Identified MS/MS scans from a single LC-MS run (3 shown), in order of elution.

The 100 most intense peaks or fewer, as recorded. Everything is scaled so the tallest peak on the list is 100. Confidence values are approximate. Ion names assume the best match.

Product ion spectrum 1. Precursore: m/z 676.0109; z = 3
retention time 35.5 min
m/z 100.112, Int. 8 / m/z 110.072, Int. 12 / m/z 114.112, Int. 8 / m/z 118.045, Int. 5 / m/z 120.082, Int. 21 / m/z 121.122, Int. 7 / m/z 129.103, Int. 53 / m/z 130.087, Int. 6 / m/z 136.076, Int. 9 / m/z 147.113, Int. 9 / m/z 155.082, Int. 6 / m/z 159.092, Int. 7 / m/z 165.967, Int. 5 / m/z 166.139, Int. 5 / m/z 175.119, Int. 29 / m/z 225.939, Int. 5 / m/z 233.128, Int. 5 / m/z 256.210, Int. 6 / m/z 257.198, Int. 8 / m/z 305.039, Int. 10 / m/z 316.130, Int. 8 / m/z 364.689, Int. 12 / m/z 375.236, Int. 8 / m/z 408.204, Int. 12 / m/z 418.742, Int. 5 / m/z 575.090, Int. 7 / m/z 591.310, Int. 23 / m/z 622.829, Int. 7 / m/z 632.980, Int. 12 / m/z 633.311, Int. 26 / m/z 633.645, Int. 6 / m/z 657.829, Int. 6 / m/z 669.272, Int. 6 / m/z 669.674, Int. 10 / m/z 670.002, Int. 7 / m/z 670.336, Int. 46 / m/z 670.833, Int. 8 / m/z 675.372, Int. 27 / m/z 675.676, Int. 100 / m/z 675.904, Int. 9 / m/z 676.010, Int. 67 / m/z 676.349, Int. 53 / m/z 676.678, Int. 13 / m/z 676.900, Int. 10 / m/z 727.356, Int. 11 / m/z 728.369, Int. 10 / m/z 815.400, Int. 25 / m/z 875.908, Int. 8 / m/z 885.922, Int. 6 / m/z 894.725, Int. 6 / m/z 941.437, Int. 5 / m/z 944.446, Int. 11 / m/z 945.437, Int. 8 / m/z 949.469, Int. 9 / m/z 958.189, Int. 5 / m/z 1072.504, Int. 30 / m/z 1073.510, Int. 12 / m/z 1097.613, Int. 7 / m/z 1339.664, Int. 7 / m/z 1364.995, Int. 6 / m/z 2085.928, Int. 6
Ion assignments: 675.676 [precursor^3], 676.010 [precursor^3 iso1], 129.103 [b(2)^2], 676.349 [precursor^3 iso2], 670.336 [y(13)^2], 1072.504 [y(10)], 175.119 [y(1)], 633.311 [y(17)^3 iso1], 815.400 [y(7)], 591.310 [y(5)], 676.678 [precursor^3 iso3], 110.072 [imm H], 408.204 [y(7)^2], 632.980 [y(17)^3], 364.689 [y(6)^2], 1073.510 [y(10) iso1], 727.356 [y(14)^2], 944.446 [y(8)], 728.369 [y(6)], 669.674 [precursor-18^3], 257.198 [b(2)], 375.236 [y(3)], 316.130 [int(WE)], 670.833 [y(13)^2 iso1], 875.908 [y(16)-18^2], 1339.664 [y(13)], 670.002 [precursor-18^3 iso1], 159.092 [imm W], 633.645 [y(17)^3 iso2], 155.082 [int(PG)]
Top candidate: KKWENPGLGAESHTDSLR with an M+1 precursor
Confidence: good, 90%
Alternative assignments: nothing close
Intensity explained: 72%; Bonds covered: 11 of 17; Stretches of unproven order: W3-E4, P6-L8, G9-A10, T14-D15, S16-L17

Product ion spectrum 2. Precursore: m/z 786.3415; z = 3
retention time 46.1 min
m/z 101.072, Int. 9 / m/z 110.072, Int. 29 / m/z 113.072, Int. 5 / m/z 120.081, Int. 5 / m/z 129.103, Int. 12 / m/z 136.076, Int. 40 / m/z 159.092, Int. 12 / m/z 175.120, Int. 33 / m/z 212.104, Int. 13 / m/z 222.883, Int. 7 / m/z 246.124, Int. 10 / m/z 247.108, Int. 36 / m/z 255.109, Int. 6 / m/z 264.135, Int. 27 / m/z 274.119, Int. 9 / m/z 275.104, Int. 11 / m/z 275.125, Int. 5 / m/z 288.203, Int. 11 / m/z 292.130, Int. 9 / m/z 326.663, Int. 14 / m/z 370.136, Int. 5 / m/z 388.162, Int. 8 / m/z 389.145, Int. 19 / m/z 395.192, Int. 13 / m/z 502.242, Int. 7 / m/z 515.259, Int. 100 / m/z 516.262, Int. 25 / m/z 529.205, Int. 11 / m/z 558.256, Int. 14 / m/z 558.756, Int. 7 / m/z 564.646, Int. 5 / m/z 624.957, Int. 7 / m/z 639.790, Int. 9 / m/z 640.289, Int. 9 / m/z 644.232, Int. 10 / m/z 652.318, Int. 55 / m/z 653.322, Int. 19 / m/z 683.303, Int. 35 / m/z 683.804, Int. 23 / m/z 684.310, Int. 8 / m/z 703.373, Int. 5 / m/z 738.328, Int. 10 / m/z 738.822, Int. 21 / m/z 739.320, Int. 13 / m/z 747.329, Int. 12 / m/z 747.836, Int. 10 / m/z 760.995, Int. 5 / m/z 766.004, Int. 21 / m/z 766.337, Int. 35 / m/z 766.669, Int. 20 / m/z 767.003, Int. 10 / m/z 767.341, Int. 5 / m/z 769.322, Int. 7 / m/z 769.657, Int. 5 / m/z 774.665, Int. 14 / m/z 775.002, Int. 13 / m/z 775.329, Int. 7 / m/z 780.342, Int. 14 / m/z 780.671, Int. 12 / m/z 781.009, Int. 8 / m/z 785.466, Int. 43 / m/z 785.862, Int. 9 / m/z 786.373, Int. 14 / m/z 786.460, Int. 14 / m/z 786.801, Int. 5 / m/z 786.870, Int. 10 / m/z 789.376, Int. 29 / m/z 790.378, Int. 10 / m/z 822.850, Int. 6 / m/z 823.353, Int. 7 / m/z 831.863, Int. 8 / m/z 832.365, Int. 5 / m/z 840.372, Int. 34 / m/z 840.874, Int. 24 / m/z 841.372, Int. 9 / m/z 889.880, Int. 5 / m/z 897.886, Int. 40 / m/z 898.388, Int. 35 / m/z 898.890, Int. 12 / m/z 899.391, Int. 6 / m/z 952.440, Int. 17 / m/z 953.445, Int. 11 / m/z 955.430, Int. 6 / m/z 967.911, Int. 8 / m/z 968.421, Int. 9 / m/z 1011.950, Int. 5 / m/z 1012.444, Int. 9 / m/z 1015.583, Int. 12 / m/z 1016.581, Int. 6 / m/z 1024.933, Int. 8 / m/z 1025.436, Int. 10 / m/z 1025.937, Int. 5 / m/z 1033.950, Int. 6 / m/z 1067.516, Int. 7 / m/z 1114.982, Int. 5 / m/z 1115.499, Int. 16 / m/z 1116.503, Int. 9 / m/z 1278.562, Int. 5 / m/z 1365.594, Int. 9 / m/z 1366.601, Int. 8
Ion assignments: 515.259 [y(4)], 652.318 [y(5)], 897.886 [y(13)^2], 136.076 [imm Y], 683.303 [y(10)^2], 898.388 [y(13)^2 iso1], 840.372 [y(12)^2], 175.120 [y(1)], 110.072 [imm H], 789.376 [y(6)], 264.135 [a(2)], 516.262 [y(4) iso1], 840.874 [y(12)^2 iso1], 683.804 [y(10)^2 iso1], 738.822 [y(11)-17^2], 653.322 [y(5) iso1], 389.145 [b(3)-17], 952.440 [y(7)], 1115.499 [y(8)], 558.256 [y(8)^2], 326.663 [y(5)^2], 780.342 [precursor-18^3], 739.320 [y(11)-17^2 iso1], 395.192 [y(6)^2], 159.092 [imm W], 780.671 [precursor-18^3 iso1], 747.329 [y(11)^2], 898.890 [y(13)^2 iso2], 953.445 [y(7) iso1], 275.104 [b(2)-17], 747.836 [y(11)^2 iso1], 790.378 [y(6) iso1], 1025.436 [y(15)-17^2 iso1], 738.328 [y(11)-18^2], 1365.594 [y(10)], 640.289 [y(9)^2 iso1], 274.119 [b(2)-18], 968.421 [y(14)-17^2 iso1], 841.372 [y(12)^2 iso2], 292.130 [b(2)], 1116.503 [y(8) iso1], 639.790 [y(9)^2], 101.072 [a(1)], 684.310 [y(10)^2 iso2], 1366.601 [y(10) iso1], 388.162 [b(3)-18], 1024.933 [y(15)-17^2], 967.911 [y(14)-17^2], 831.863 [y(12)-17^2], 781.009 [precursor-18^3 iso2], 558.756 [y(8)^2 iso1], 899.391 [y(13)^2 iso3], 832.365 [y(12)-17^2 iso1], 275.125 [int(HH)], 1278.562 [y(9)], 1025.937 [y(15)-17^2 iso2]
Top candidate: QYNR(cit)DWQSYYYHHPQDR
Confidence: good, 85%
Alternative assignments: QYN(deam)RDWQSYYYHHPQDR - speculative, 10%
Intensity explained: 68%; Bonds covered: 12 of 16; Stretches of unproven order: Q1-Y2, N3-R4, P14-D16

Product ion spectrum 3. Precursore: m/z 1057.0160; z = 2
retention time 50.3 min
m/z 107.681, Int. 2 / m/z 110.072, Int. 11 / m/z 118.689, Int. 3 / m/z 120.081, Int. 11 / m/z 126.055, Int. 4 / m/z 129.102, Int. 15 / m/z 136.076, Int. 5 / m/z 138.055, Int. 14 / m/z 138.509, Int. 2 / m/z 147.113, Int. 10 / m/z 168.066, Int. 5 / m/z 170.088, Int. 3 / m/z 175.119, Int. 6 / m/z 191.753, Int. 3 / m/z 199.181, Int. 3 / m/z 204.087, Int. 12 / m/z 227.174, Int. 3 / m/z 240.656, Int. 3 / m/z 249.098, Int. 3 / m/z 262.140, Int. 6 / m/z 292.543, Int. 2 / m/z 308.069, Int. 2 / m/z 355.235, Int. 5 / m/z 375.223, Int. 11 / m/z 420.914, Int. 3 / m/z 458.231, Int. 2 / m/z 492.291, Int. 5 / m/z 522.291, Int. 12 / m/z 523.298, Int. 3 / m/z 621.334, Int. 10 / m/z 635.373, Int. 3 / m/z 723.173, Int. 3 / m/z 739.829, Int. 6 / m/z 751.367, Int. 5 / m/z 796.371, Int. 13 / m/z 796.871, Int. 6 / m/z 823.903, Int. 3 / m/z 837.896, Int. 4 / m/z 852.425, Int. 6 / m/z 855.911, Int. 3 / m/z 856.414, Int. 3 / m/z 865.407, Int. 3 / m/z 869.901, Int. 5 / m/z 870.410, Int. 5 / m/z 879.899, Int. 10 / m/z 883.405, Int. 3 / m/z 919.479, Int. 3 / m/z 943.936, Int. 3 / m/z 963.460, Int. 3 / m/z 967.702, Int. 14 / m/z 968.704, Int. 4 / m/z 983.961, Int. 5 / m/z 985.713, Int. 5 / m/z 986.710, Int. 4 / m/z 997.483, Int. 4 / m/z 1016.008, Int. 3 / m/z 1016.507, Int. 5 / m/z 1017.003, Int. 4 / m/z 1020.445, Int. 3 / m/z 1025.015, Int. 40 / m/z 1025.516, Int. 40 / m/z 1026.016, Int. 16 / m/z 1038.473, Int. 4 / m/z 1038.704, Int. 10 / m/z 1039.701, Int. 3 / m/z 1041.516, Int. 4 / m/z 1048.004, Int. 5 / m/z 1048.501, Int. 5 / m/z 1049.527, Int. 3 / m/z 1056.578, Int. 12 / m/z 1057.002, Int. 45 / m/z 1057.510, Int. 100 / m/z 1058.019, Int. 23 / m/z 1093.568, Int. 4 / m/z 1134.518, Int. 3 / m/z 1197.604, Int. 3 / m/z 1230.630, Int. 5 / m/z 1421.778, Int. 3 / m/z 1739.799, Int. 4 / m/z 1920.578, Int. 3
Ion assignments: 1025.015 [precursor-64^2], 1025.516 [precursor-64^2 iso1], 1026.016 [precursor-64^2 iso2], 129.102 [y(1)-18], 796.371 [b(13)^2], 522.291 [y(4)], 375.223 [y(3)], 120.081 [imm F], 110.072 [imm H], 879.899 [y(14)^2], 621.334 [b(5)], 147.113 [y(1)], 262.140 [y(2)], 739.829 [b(12)^2], 796.871 [b(13)^2 iso1], 852.425 [y(7)], 869.901 [b(14)^2], 1230.630 [y(10)], 870.410 [b(14)^2 iso1], 1048.501 [precursor-18^2 iso1], 1048.004 [precursor-18^2], 983.961 [b(16)^2], 492.291 [b(4)], 355.235 [b(3)], 1093.568 [y(9)], 227.174 [b(2)], 523.298 [y(4) iso1], 1197.604 [b(10)-64], 1020.445 [b(8)], 635.373 [y(5)], 963.460 [y(8)-17], 199.181 [a(2)], 883.405 [b(7)], 943.936 [y(15)^2]
Top candidate: IIQHEM(ox)DHLQGC(cam)LFIDK
Confidence: firm, 99%
Alternative assignments: nothing close
Intensity explained: 45%; Bonds covered: 12 of 16; Stretches of unproven order: M6-D7, L9-Q10, G11-C12

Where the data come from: The sample originates from Homo sapiens. Conditions of this sample: material: kidney tissue; method: LC-MS/MS, Q Exactive HF. The digest was prepared with trypsin. Fragment ions were generated by HCD.